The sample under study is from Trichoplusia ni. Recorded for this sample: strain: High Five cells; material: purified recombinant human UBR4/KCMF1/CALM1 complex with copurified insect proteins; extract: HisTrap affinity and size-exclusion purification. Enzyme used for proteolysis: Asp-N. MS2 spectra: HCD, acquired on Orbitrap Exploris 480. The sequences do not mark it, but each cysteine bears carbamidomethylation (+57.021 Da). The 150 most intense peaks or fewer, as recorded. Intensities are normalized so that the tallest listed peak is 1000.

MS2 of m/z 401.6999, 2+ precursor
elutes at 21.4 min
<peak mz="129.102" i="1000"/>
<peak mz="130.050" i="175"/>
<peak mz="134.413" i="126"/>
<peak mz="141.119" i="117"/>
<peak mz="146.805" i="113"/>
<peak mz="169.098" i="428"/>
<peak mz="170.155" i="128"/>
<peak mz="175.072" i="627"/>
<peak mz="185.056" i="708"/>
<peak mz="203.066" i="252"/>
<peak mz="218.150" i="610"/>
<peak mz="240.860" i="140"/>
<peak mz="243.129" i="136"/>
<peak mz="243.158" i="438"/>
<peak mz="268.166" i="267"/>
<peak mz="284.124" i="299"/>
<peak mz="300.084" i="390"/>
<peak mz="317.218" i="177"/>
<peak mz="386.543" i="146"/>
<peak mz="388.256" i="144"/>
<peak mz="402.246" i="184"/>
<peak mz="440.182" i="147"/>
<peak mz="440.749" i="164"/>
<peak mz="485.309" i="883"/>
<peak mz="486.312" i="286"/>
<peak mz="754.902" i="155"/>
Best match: DSDPAVKA, probability 0.99
Chemical formula: C33H55N9O14 | Calculated monoisotopic mass: 801.3868 Da | Precursor mass error: -2.0 ppm | Explained intensity: 67% | Bond coverage: 5 of 7 | Taxon: Trichoplusia ni
Annotation: 485.309 y5 | 185.056 b2-H2O | 175.072 a2 | 218.150 y2 | 243.158 y5++ | 169.098 int(PA) | 300.084 b3-H2O | 284.124 int(DPA) | 486.312 y5 isotope | 268.166 int(PAV) | 203.066 b2 | 317.218 y3 | 388.256 y4